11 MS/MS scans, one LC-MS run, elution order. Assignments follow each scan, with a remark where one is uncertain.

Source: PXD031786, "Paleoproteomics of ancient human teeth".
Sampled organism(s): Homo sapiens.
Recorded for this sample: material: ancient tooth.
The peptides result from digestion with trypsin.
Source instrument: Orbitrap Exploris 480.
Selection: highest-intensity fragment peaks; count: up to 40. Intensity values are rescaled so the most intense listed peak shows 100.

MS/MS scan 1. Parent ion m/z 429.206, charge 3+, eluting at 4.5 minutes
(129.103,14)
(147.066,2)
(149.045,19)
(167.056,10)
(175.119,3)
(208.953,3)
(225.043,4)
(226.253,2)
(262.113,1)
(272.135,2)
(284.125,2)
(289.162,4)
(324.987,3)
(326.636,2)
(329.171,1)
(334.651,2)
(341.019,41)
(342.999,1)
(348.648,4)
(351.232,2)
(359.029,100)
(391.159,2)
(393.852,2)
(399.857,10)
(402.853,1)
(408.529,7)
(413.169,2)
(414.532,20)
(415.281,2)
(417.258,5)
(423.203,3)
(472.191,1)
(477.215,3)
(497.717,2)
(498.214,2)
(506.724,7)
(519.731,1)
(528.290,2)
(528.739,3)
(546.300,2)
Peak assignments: 175.12 [y1] | 272.14 [y2-NH3] | 289.16 [y2] | 329.17 [y5-H2O 2+] | 417.26 [y3] | 423.20 [prec-H2O 3+] | 472.19 [y7 2+] | 519.73 [y8-H2O 2+] | 528.29 [y4-H2O] | 528.74 [y8 2+] | 546.30 [y4]
Match: TKLTEEEKNR plus a calcium ion in place of two protons (+37.947 Da), site not determined (40%)

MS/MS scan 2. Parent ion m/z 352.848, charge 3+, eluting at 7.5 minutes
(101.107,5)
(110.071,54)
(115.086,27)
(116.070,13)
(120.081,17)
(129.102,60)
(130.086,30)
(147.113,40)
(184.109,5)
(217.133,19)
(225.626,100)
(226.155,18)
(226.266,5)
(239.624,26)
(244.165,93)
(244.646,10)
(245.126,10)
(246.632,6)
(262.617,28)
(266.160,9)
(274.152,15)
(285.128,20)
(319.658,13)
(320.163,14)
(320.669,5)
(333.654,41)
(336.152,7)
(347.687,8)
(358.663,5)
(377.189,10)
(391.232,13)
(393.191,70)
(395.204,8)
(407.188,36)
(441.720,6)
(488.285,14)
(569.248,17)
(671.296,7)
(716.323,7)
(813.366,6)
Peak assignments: no assignments
Match: none found

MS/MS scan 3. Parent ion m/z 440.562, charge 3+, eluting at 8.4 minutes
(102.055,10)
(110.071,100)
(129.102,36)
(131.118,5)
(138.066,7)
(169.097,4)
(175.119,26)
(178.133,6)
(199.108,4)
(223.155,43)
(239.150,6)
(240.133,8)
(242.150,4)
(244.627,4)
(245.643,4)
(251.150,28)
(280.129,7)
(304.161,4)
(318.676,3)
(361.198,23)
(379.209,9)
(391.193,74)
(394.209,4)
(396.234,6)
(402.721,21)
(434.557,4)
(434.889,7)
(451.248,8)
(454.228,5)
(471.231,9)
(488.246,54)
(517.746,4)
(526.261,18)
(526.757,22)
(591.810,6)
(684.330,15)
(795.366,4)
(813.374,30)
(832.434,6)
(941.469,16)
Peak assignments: 102.06 [imm E] | 110.07 [imm H] | 175.12 [y1] | 223.16 [a2] | 242.15 [int. IQ] | 244.63 [y4 2+] | 245.64 [b4-NH3 2+] | 251.15 [b2] | 304.16 [y2] | 318.68 [b5 2+] | 361.20 [b3-H2O] | 379.21 [b3] | 391.19 [y3] | 434.56 [prec-H2O 3+] | 434.89 [prec-NH3 3+] | 454.23 [int. KED(-18.01)V] | 488.25 [y4] | 526.26 [y9-H2O 2+] | 526.76 [y9-NH3 2+] | 591.81 [y10 2+] | 684.33 [y6] | 795.37 [y7-H2O] | 813.37 [y7] | 832.43 [b7] | 941.47 [y8]
Match: HIQKED(-18.01)VPSER (90%)
Formula: C56H90N18O19 | Stretches of unproven order: D6-V7

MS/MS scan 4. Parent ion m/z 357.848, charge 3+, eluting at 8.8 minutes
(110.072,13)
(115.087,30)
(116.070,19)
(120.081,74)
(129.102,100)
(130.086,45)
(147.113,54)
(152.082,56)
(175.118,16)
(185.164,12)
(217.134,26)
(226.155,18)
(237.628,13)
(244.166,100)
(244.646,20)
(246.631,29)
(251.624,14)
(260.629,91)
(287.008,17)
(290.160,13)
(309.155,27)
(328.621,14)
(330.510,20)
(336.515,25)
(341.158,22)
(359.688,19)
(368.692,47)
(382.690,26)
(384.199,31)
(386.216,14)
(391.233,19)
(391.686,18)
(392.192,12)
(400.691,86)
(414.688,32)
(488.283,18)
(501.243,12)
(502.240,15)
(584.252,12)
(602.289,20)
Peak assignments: 110.07 [imm H] | 120.08 [imm F] | 129.10 [y1-H2O] | 130.09 [y1-NH3] | 147.11 [y1] | 152.08 [a1] | 226.16 [y2-H2O] | 244.17 [y2] | 244.65 [y4 2+] | 290.16 [b2-H2O] | 336.52 [prec-CH4SO 3+] | 341.16 [b5 2+] | 382.69 [y6 2+] | 391.23 [y3] | 414.69 [b6 2+] | 488.28 [y4] | 584.25 [b4]
Match: (+42.01)-HKEM(+15.99)PFPK (90%)
Formula: C49H74N12O13S | Stretches of unproven order: H1-K2, E3-M4

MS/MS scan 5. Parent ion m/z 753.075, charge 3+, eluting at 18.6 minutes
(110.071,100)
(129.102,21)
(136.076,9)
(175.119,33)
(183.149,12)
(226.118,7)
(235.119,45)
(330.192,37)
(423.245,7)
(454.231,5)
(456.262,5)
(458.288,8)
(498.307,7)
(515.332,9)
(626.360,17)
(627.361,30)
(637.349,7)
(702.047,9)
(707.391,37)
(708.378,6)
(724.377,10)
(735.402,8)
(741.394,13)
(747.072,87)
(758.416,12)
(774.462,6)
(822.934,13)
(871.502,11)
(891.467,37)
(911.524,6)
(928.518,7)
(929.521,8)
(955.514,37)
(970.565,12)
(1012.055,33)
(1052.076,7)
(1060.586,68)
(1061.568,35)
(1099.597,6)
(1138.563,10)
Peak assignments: 110.07 [imm H] | 175.12 [y1] | 226.12 [int. PQ] | 235.12 [b2] | 330.19 [b3-H2O] | 456.26 [b8 2+] | 458.29 [b4-H2O] | 498.31 [y4-NH3] | 515.33 [y4] | 626.36 [y5-H2O] | 637.35 [y16 3+] | 707.39 [y18 3+] | 724.38 [b6-NH3] | 741.39 [y6-NH3] | 747.07 [prec-H2O 3+] | 758.42 [y6] | 822.93 [y14 2+] | 871.50 [y7] | 891.47 [y15 2+] | 911.52 [b8] | 955.51 [y16 2+] | 970.57 [y8] | 1012.06 [y17 2+] | 1052.08 [y18-NH3 2+] | 1060.59 [y18 2+]
Match: HPIKHQGLPQEVLNENLLR with a sodium ion in place of a proton (+21.982 Da); the site is not settled (90%)

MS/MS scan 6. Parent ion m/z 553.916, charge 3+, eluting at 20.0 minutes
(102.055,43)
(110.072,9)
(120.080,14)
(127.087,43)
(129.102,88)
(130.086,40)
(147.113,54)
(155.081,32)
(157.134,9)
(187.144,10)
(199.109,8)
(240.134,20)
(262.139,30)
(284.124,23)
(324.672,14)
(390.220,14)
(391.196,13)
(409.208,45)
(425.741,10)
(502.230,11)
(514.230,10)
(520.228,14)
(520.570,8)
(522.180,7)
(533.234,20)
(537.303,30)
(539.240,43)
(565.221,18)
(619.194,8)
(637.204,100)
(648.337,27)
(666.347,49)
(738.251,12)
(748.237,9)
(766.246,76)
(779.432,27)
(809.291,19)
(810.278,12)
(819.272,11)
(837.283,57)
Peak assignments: 102.06 [imm E] | 120.08 [imm F] | 129.10 [y1-H2O] | 130.09 [y1-NH3] | 147.11 [y1] | 199.11 [b2] | 262.14 [y2] | 324.67 [y5-H2O 2+] | 390.22 [y6 2+] | 391.20 [y3-H2O] | 409.21 [y3] | 425.74 [y7 2+] | 502.23 [y8 2+] | 537.30 [y4] | 648.34 [y5-H2O] | 666.35 [y5] | 779.43 [y6] | 810.28 [b7]
Match: TPEVDDEALEKFDK and an aluminium ion in place of three protons (+23.958 Da), position not fixed by the fragments (90%)

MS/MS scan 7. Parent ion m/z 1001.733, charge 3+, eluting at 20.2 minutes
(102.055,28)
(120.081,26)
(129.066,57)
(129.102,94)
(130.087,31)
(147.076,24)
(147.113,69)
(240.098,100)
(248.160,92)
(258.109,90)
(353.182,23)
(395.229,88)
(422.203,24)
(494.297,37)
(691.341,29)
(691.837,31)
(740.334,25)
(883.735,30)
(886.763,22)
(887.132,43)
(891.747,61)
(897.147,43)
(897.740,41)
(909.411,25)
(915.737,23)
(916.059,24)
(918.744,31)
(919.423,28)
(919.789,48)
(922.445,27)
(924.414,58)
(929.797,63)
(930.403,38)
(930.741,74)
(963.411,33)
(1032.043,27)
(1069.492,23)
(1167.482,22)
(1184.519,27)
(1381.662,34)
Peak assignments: 102.06 [a1] | 120.08 [imm F] | 129.10 [y1-H2O] | 130.09 [y1-NH3] | 147.11 [y1] | 240.10 [b2-H2O] | 248.16 [y2] | 258.11 [b2] | 353.18 [b3-H2O] | 395.23 [y3] | 494.30 [y4] | 922.45 [y8-H3PO4] | 1069.49 [y9-H3PO4] | 1184.52 [y10-H3PO4]
Match: EQLS(+79.97)TS(+79.97)EENSKKTVDM(+15.99)ES(+79.97)TEVFTK (15%); else EQLS(+79.97)TSEENSKKT(+79.97)VDM(+15.99)ES(+79.97)TEVFTK (10%); else EQLS(+79.97)TSEENS(+79.97)KKTVDM(+15.99)ES(+79.97)TEVFTK (10%); else EQLST(+79.97)S(+79.97)EENSKKTVDM(+15.99)ES(+79.97)TEVFTK (5%)

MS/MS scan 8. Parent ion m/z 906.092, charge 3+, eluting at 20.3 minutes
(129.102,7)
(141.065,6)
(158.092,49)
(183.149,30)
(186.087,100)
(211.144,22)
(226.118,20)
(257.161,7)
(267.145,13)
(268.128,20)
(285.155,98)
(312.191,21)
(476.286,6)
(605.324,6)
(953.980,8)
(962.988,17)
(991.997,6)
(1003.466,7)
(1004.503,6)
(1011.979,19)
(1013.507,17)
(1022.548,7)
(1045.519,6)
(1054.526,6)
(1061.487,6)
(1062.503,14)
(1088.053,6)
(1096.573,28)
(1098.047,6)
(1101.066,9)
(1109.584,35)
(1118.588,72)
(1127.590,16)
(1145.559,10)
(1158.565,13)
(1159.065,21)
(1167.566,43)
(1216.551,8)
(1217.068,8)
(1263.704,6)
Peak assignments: 129.10 [y1-H2O] | 158.09 [a2] | 183.15 [int. PI-CO] | 186.09 [b2] | 211.14 [int. PI] | 257.16 [a3] | 267.15 [b3-H2O] | 268.13 [b3-NH3] | 285.16 [b3] | 312.19 [int. PIT] | 476.29 [y4] | 605.32 [y5] | 1011.98 [y17-H3PO4 2+] | 1062.50 [y18-H3PO4 2+] | 1167.57 [y20-H3PO4 2+] | 1216.55 [y20 2+]
Match: NAVPITPTLNREQLS(+79.97)TS(+79.97)EENSKK (30%); else NAVPITPTLNREQLS(+79.97)T(+79.97)SEENSKK (15%); else NAVPITPTLNREQLST(+79.97)S(+79.97)EENSKK (10%); else NAVPITPT(+79.97)LNREQLS(+79.97)TSEENSKK (10%)

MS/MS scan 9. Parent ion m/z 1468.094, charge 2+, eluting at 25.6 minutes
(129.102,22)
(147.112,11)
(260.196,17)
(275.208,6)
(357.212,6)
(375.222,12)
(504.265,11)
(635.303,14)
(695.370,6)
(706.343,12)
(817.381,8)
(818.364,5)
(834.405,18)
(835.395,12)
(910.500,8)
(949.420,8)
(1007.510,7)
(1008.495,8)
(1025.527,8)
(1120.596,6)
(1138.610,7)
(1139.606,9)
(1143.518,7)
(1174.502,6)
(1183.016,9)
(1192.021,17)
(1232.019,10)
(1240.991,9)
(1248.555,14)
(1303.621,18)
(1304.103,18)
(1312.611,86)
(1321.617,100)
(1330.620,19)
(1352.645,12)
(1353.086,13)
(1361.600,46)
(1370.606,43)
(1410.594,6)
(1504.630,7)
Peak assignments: 129.10 [y1-H2O] | 147.11 [y1] | 260.20 [y2] | 357.21 [b3] | 375.22 [y3] | 504.27 [y4] | 635.30 [y5] | 695.37 [b6-H2O] | 706.34 [y6] | 817.38 [y7-NH3] | 834.41 [y7] | 910.50 [b8-H3PO4] | 949.42 [y8] | 1025.53 [b9-H3PO4] | 1138.61 [b10-H3PO4] | 1139.61 [b10-H3PO4 isotope] | 1240.99 [y21-H3PO4 2+]
Match: EKVNELS(+79.97)KDIGS(+79.97)ES(+79.97)TEDQAMEDIK (40%); else EKVNELS(+79.97)KDIGS(+79.97)EST(+79.97)EDQAMEDIK (25%); else EKVNELSKDIGS(+79.97)ES(+79.97)T(+79.97)EDQAMEDIK (5%); else EKVNELS(+79.97)KDIGSES(+79.97)T(+79.97)EDQAMEDIK (5%)

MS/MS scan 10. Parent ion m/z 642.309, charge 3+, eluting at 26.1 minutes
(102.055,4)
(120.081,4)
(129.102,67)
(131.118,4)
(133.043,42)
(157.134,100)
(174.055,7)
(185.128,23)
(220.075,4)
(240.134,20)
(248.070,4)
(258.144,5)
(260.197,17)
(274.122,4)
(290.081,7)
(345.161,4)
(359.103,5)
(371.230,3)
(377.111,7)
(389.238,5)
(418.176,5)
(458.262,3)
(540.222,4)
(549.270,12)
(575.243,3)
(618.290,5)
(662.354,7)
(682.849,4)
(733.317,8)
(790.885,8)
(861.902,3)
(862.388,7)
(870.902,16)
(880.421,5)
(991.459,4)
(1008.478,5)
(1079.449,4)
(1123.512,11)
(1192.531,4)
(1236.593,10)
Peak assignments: 102.06 [imm E] | 133.04 [imm C(cam)] | 157.13 [a2] | 185.13 [b2] | 220.08 [int. C(+57.02)S-CO] | 240.13 [int. EK-H2O] | 248.07 [int. C(+57.02)S] | 258.14 [int. EK] | 260.20 [y2] | 274.12 [int. LC(+57.02)] | 290.08 [int. C(+57.02)E] | 345.16 [b3] | 359.10 [int. C(+57.02)SE-H2O] | 371.23 [y3-H2O] | 377.11 [int. C(+57.02)SE] | 389.24 [y3] | 418.18 [int. C(+57.02)EK] | 458.26 [int. SEKL] | 549.27 [y4] | 575.24 [int. LDQW(+31.99)] | 662.35 [y5] | 682.85 [y10 2+] | 790.89 [y12 2+] | 861.90 [y13-H2O 2+] | 862.39 [y13-NH3 2+] | 870.90 [y13 2+] | 880.42 [y6] | 991.46 [y7-NH3] | 1008.48 [y7] | 1123.51 [y8] | 1236.59 [y9]
Match: ALC(+57.02)SEKLDQW(+31.99)LC(+57.02)EKL (90%)
Formula: C82H133N21O28S2 | Stretches of unproven order: A1-L2, S4-E5, K14-L15

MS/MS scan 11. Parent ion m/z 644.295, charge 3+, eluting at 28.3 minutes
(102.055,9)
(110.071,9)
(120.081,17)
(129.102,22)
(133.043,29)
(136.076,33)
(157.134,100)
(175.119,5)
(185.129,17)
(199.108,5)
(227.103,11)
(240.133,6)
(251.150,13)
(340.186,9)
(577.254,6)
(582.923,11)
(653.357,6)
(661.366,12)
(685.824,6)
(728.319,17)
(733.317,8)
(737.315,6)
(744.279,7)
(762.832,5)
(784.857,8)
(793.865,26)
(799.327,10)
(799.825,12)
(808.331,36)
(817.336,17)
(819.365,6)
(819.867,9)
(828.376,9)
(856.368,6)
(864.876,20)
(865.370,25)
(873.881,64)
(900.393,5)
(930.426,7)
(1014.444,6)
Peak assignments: 102.06 [imm E] | 133.04 [imm C(cam)] | 157.13 [a2] | 185.13 [b2] | 582.92 [y13 3+] | 685.82 [y10 2+] | 784.86 [y12-H2O 2+] | 793.87 [y12 2+] | 864.88 [y13-H2O 2+] | 865.37 [y13-NH3 2+] | 873.88 [y13 2+] | 900.39 [b14 2+] | 930.43 [y14 2+]
Match: ALC(+57.02)SEKLDQWLC(+57.02)EKL with a calcium ion in place of two protons (+37.947 Da); the site is not settled (40%)